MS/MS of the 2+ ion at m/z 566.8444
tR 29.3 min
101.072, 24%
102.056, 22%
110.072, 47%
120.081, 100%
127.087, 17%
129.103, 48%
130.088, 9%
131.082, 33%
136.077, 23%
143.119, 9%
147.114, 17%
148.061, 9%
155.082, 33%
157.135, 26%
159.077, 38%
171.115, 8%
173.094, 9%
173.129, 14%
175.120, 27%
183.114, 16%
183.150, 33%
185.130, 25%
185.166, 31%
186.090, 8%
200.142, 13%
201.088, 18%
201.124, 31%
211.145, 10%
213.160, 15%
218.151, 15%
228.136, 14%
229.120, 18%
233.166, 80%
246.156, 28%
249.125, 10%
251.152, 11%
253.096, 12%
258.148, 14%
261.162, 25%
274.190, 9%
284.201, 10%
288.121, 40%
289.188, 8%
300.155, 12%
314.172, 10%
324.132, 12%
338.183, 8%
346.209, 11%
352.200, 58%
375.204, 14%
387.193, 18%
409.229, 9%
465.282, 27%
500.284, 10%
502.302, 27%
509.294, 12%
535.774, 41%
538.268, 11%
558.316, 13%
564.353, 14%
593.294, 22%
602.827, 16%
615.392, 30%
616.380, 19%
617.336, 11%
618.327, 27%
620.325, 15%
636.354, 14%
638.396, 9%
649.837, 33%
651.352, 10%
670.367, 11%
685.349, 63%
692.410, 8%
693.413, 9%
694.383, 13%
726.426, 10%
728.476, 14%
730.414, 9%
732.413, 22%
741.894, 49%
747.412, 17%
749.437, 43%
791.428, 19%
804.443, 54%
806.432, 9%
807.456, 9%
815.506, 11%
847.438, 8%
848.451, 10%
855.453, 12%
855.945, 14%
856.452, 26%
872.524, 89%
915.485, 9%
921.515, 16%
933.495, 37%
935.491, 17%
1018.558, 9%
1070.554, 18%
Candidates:
1) FLGSLLGVQAK (prob. 0.99)
Modified residues: none; Elemental formula: C53H89N13O14; Calculated mass: 1131.6652 Da; Error: +8.0 ppm; Bond coverage: 8 of 10; Protein's organism: Acididesulfobacillus acetoxydans; Neutral mass: 1131.674 Da
Ions assigned: [(101.07, "imm Q"), (120.08, "imm F"), (129.10, "y1-H2O"), (130.09, "y1-NH3"), (147.11, "y1"), (200.14, "y2-H2O"), (201.12, "y2-NH3"), (218.15, "y2"), (233.17, "a2"), (258.15, "internal LGS"), (261.16, "b2"), (284.20, "internal LLG"), (346.21, "y3"), (500.28, "b5-H2O"), (502.30, "y5"), (615.39, "y6"), (728.48, "y7"), (815.51, "y8"), (872.52, "y9")]

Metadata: The sample comes from Acididesulfobacillus acetoxydans. Recorded for this sample: strain: DSM 29876; material: cells; medium: anoxic basal medium with glycerol and yeast extract; time: mid-exponential phase; treatment: nitrate as electron acceptor (20 mM nitrate). The enzyme used for digestion was trypsin. For these measurements the instrument was Orbitrap Exploris 480 and fragmentation was done by HCD.